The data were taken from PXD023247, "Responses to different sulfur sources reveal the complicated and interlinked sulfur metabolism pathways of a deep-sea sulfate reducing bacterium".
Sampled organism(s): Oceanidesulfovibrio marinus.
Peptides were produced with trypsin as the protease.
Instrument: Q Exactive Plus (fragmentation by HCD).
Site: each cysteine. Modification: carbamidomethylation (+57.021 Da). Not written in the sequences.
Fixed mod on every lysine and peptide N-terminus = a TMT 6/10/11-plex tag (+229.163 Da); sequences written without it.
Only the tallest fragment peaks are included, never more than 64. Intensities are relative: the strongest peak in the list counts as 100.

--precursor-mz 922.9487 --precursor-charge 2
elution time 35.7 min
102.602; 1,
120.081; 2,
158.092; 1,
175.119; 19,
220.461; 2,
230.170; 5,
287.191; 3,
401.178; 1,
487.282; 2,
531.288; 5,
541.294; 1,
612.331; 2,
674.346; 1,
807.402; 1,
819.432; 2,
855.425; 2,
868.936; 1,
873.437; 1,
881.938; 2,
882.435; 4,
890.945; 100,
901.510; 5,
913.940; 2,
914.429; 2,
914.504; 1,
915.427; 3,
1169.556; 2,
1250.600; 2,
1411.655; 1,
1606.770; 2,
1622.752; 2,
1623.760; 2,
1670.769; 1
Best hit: GM(ox)GNAGGFTFELQDR
Probability: 90%
Formula: C76[13C]4H122N21[15N]O26S
Monoisotopic mass: 1843.8726 Da
Cleavages seen: 6 of 14
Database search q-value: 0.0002
Neutral mass: 1843.883 Da
Peak identities: 175.119 -> y_1; 531.288 -> y_4; 807.402 -> y_6; 1169.556 -> y_10; 1411.655 -> y_13; 287.191 -> b_1; 1670.769 -> b_14; 158.092 -> y_1-NH3; 401.178 -> y_3-NH3; 541.294 -> b_4-CH4SO; 612.331 -> b_5-CH4SO; 873.437 -> b_8-CH4SO; 1250.600 -> b_11-CH4SO; 1606.770 -> b_14-CH4SO; 890.945 -> p-CH4SO++; 913.940 -> p-H2O++; 914.429 -> p-NH3++; 120.081 -> immonium F; 230.170 -> whole tag